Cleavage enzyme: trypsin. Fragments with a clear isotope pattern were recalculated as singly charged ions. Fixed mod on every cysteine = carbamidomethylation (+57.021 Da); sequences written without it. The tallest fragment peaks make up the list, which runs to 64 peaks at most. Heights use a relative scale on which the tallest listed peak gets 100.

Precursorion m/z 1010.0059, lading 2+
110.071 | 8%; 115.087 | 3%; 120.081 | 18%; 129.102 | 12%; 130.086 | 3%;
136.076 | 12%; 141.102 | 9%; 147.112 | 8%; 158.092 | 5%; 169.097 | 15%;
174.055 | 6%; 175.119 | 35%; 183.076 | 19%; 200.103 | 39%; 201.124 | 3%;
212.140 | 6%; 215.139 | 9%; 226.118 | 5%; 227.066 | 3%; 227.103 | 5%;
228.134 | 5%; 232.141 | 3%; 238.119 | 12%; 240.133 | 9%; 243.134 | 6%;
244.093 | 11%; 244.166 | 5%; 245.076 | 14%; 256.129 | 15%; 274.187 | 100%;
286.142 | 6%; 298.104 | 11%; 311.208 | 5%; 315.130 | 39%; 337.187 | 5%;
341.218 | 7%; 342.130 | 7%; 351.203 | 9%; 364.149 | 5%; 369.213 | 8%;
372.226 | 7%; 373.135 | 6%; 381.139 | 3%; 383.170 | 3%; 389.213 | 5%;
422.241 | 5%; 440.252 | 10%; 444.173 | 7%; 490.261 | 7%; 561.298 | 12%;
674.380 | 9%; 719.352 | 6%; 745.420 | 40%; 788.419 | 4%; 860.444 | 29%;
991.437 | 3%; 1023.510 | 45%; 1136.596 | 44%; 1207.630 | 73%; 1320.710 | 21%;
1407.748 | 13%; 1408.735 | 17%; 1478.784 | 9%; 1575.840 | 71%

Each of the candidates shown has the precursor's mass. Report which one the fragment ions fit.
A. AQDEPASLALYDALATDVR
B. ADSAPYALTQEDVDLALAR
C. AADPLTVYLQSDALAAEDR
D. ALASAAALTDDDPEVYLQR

Choice A, AQDEPASLALYDALATDVR. Number of matched b and y ions: 19 for A, 1 for B, 1 for C and 1 for D.

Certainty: 99%
Interpreted peaks: immonium Y = 136.076, internal PA-CO = 141.102, y1-NH3 = 158.092, internal PA = 169.097, y1 = 175.119, b2-NH3 = 183.076, b2 = 200.103, internal SL = 201.124, internal DE-H2O = 227.066, internal EP = 227.103, internal PAS-H2O = 238.119, internal QD = 244.093, internal DE = 245.076, internal PAS = 256.129, y2 = 274.187, b3-NH3 = 298.104, b3 = 315.130, internal DEP = 342.130, internal PASL = 369.213, internal QDE = 373.135, y3 = 389.213, internal PASLA = 440.252, b4 = 444.173, y4 = 490.261, y5 = 561.298, y6 = 674.380, y7 = 745.420, y15^2 = 788.419, y8 = 860.444, y9 = 1023.510, y10 = 1136.596, y11 = 1207.630, y12 = 1320.710, y13 = 1407.748, y14 = 1478.784, y15 = 1575.840